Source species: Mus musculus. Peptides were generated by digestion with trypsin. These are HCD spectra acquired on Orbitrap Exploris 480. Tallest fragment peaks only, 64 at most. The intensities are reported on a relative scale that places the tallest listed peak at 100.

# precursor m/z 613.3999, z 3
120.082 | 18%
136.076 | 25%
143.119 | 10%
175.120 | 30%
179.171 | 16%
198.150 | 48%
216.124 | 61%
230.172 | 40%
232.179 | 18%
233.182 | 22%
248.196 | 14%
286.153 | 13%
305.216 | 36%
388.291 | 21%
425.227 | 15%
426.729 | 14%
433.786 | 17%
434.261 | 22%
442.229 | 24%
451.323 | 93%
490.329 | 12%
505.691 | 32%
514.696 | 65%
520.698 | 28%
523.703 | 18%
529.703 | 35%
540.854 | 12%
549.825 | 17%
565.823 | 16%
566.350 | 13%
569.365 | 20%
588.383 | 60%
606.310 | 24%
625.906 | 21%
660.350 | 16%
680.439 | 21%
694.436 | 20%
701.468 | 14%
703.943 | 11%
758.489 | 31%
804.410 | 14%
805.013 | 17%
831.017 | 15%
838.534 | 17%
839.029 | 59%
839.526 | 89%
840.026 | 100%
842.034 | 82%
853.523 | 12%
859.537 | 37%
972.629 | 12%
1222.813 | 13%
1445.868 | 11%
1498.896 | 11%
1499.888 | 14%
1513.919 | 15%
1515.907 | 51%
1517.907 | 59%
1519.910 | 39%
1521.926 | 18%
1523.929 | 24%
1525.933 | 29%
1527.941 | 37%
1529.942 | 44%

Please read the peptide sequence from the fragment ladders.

Taking the precursor at m/z 613.3999 with its charge of 3+, we get a neutral mass of 1837.178 Da.

y ladder as read from the C-terminus, with water plus a proton (19.018) as the base:
y1 451.323: +432.305 = K(+304.21)
y2 588.383: +137.060 = H
y3 701.468: +113.085 = L/I
y4 758.489: +57.021 = G
y5 859.537: +101.048 = T
y6 972.629: +113.092 = L/I
Delta (MH+ - last y): 865.56 = a gap that fits E + K(+304.21), after taking off the terminal +304.21 (order open)

Together the steps give [865.56]LTGLHK[TMTpro], with each open stretch written as its mass. Read L as L or I.

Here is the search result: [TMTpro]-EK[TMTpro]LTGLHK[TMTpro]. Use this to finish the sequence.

865.56 = [TMTpro]-EK[TMTpro] (calculated 865.552)
Peptide mass: 1837.161 Da (calculated).

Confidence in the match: almost certain
Fragment annotation: 451.32 y1, 588.38 y2, 859.54 y5, 305.22 intact tag, 758.49 y4, 434.26 b1, 625.91 b6²⁺, 694.44 b7²⁺, 569.37 b5²⁺, 433.79 b2²⁺, 701.47 y3, 490.33 b3²⁺, 540.85 b4²⁺, 972.63 y6